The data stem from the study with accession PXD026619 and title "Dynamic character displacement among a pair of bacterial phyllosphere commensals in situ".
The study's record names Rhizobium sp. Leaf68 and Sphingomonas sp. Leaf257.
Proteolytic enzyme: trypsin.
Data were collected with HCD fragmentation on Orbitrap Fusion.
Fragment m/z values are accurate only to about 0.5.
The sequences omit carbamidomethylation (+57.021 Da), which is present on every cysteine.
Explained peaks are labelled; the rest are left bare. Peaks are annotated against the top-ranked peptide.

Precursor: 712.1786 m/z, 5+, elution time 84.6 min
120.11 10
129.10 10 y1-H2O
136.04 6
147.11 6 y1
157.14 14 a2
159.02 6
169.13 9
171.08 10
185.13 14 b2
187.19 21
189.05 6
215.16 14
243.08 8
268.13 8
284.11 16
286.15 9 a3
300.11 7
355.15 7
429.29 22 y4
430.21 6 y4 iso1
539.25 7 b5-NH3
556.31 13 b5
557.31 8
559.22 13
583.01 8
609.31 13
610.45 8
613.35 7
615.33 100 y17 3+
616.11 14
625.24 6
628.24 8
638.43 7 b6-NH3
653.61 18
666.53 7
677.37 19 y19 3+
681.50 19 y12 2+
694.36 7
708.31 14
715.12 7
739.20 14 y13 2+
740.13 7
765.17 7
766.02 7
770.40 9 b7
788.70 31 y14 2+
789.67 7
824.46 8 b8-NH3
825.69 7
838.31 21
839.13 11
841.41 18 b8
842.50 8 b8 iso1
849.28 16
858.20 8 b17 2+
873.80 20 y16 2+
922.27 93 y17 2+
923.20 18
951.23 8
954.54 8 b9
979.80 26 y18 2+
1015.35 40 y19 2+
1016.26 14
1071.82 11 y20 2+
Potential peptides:
* IAENQVDALGDTSTLADPAVVDHLVANRIEPGKK (99%)
Chemical formula: C153H254N44O53
Error: +0.9 ppm
Cleavages seen: 15 of 33
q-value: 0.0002
Observed mass: 3555.857 Da